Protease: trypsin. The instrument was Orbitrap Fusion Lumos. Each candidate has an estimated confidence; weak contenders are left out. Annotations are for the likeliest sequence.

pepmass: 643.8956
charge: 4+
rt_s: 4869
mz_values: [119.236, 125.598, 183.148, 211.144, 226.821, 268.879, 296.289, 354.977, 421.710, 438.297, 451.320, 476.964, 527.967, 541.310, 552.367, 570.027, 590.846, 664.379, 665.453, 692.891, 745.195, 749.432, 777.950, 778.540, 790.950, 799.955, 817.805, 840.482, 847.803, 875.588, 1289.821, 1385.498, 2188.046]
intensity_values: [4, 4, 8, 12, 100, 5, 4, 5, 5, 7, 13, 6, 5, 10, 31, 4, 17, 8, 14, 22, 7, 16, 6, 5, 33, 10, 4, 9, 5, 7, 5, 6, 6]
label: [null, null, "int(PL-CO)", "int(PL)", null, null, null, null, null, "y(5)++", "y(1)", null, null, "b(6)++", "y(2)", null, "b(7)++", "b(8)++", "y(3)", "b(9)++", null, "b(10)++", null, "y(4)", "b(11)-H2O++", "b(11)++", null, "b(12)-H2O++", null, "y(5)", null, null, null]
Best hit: (+304.21)-RLHQNQVFGLTVPLITK(+304.21) (prob. 0.99)
Calculated monoisotopic mass: 2571.5510 Da | Order not shown by the fragments: R1-Q6